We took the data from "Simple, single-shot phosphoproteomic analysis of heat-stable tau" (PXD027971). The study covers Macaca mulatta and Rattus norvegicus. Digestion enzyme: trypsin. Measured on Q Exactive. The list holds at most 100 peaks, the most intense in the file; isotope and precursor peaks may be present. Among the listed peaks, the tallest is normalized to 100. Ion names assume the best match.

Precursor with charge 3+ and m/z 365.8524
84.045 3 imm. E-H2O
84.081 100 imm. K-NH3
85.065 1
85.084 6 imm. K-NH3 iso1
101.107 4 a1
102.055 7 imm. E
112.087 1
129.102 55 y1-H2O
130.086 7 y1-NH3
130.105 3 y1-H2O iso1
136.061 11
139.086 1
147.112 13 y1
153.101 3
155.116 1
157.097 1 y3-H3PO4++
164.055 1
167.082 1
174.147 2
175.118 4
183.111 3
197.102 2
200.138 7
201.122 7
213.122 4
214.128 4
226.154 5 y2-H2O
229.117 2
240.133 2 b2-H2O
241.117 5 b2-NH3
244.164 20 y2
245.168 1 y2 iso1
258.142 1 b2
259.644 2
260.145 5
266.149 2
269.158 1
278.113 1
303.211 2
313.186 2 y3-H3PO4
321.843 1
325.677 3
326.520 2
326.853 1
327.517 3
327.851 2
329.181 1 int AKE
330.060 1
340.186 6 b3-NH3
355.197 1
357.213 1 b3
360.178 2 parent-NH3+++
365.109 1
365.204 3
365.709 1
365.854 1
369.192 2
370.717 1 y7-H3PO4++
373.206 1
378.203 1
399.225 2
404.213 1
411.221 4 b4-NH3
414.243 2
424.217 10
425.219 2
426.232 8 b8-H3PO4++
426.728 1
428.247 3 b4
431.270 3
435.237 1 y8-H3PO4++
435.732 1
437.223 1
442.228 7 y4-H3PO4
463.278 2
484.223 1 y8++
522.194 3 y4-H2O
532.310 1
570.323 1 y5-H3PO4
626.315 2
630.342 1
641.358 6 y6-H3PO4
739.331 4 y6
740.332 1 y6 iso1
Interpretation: KEVAKES[+79.9663]PK
Estimated confidence: 0.99
Other contenders: none in contention
Modified residues: phosphorylation on S7
Calculated monoisotopic mass: 1094.5373 Da
Share of listed intensity explained: 70%
Backbone bonds with an ion: 6 of 8